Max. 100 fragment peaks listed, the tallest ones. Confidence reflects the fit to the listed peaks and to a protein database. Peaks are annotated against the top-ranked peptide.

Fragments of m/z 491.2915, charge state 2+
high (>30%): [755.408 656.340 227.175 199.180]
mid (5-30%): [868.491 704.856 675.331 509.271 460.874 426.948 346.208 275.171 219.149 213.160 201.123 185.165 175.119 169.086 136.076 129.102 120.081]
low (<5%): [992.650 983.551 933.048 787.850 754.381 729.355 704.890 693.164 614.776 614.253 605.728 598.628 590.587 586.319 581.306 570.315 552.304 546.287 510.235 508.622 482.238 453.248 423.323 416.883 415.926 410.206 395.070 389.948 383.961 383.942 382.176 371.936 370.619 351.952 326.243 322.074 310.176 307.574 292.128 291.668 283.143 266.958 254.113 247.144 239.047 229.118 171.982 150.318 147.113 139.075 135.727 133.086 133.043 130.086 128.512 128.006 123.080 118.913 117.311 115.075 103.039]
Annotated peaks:
147.113	y1
275.171	y3
346.208	y4
509.271	y5
656.340	y6
755.408	y7
868.491	y8
227.175	b2
326.243	b3
129.102	y1-18
130.086	y1-17
201.123	y2-17
199.180	a2
185.165	int LV-28
213.160	int LV
219.149	int VF-28
247.144	int VF
292.128	int YAG
382.176	int FYA
410.206	int VFY
120.081	imm(F)
136.076	imm(Y)
Sequence: ILVFYAGAK
ID confidence: firm, 99%
Chemical formula: C49H76N10O11
Theoretical neutral mass: 980.5695 Da
Error: -1.1 ppm
Share of listed intensity explained: 71%
Bond coverage: 7 of 8
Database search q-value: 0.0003
Protein match: Slr2101 protein (slr2101, P73929)
Protein's organism: Synechocystis sp.
Order taken from the database: G7-A8

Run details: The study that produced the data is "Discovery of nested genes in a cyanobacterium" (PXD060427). Source organism: Synechocystis sp. PCC 6803. Experimental condition: strain: PCC 6803 wild type; material: cells; genotype: wild type carrying rhamnose-inducible FLAG-tagged protein plasmid; medium: CD medium, high-density cultivation; time: 24 h after rhamnose induction; extract: anti-FLAG co-immunoprecipitation eluate. The protease used was trypsin. MS/MS acquired on Q Exactive HF. The software merged each recognised isotope cluster into one peak at charge 1.